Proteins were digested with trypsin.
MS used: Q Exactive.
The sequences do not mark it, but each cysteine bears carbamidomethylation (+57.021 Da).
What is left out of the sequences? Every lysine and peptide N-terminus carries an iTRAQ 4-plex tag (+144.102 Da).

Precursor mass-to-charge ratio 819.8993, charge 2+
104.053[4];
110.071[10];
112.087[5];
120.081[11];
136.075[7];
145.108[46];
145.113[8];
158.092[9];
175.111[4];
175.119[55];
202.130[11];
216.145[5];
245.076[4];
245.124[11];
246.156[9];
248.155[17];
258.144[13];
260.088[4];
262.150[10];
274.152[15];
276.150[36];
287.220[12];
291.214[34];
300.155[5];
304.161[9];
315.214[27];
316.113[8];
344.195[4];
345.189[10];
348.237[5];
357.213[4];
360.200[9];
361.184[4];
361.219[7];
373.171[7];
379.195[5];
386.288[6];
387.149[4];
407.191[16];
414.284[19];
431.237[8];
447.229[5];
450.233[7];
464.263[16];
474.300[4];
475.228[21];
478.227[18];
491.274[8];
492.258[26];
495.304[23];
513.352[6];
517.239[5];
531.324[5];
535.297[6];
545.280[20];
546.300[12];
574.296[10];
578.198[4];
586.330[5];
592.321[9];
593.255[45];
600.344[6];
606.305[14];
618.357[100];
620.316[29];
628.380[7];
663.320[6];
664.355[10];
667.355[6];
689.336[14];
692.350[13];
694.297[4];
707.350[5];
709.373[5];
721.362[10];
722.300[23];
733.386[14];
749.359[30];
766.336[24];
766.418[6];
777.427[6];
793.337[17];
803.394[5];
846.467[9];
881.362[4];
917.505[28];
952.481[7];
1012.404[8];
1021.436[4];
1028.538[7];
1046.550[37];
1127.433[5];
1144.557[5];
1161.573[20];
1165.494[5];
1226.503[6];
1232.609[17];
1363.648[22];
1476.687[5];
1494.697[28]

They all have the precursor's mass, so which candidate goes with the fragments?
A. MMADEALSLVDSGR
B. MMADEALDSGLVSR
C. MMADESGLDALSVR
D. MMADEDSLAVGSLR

Which one? B, MMADEALDSGLVSR. How many b and y ions match? 14 for A, 21 for B, 14 for C and 12 for D.

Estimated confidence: 99%
Peaks accounted for: 104.053: imm M | 112.087: imm R-NH3 | 145.108: tag ion | 158.092: y1-NH3 | 175.119: y1 | 245.076: DE internal | 245.124: y2-NH3 | 248.155: a1 | 258.144: SGL internal | 260.088: DSG internal | 262.150: y2 | 276.150: b1 | 300.155: ALD internal | 316.113: ADE internal | 344.195: y3-NH3 | 357.213: SGLV internal | 361.219: y3 | 373.171: LDSG internal | 379.195: a2 | 387.149: ADEA internal | 407.191: b2 | 450.233: a3 | 474.300: y4 | 478.227: b3 | 531.324: y5 | 593.255: b4 | 600.344: y6-H2O | 618.357: y6 | 694.297: a5 | 722.300: b5 | 733.386: y7 | 793.337: b6 | 846.467: y8 | 917.505: y9 | 1021.436: b8 | 1028.538: y10-H2O | 1046.550: y10 | 1144.557: y11-NH3 | 1161.573: y11 | 1165.494: b10 | 1232.609: y12 | 1363.648: y13